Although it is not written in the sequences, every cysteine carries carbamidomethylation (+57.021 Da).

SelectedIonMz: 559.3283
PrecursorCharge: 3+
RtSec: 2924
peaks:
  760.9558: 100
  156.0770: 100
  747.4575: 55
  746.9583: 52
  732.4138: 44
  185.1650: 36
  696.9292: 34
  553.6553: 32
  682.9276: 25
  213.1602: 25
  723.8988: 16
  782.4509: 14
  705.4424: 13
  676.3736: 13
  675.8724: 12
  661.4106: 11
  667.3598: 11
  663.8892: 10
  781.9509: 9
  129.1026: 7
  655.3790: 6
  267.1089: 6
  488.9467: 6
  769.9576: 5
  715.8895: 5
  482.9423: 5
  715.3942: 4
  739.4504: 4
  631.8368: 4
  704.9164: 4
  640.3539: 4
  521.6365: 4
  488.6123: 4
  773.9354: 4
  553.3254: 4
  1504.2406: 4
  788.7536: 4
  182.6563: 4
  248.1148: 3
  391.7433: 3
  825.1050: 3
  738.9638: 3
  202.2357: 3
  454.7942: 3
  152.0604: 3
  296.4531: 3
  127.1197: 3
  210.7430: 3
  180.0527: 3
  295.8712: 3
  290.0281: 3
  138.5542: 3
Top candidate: LVLAAGARRATLGAAQH, confident
Monoisotopic mass: 1674.9642 Da
Precursor error: -0.7 ppm
Intensity explained: 66%
Backbone bonds with an ion: 8 of 16
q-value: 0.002
Observed mass: 1674.963 Da
Residues the ladder does not order: A5-R9, A10-A14
Peaks accounted for: 156.0770 (y1+) | 185.1650 (a2+) | 213.1602 (b2+) | 267.1089 (y2-NH3+) | 454.7942 (b9++) | 488.6123 (y15+++) | 488.9467 (y15+++ isotope) | 521.6365 (y16+++) | 553.3254 (parent-H2O+++) | 553.6553 (parent-NH3+++) | 631.8368 (y13-NH3++) | 640.3539 (y13++) | 661.4106 (b14++) | 667.3598 (y14-NH3++) | 675.8724 (y14++) | 676.3736 (y14++ isotope) | 696.9292 (b15++) | 723.8988 (y15-NH3++) | 732.4138 (y15++) | 760.9558 (b16++) | 781.9509 (y16++) | 782.4509 (y16++ isotope)

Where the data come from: Derived from Trichoplusia ni. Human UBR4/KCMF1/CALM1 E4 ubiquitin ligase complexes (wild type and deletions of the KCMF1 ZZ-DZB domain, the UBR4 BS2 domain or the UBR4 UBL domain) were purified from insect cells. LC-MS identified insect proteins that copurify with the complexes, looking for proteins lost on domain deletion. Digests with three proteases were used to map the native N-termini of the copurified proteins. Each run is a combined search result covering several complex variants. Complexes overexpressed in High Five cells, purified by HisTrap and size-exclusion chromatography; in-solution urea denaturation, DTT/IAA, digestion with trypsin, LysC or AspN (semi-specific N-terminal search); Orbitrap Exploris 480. Sample details: strain: High Five cells; material: purified recombinant human UBR4/KCMF1/CALM1 complex with copurified insect proteins; extract: HisTrap affinity and size-exclusion purification. Digestion enzyme: Asp-N. Spectra were recorded on Orbitrap Exploris 480 using HCD fragmentation.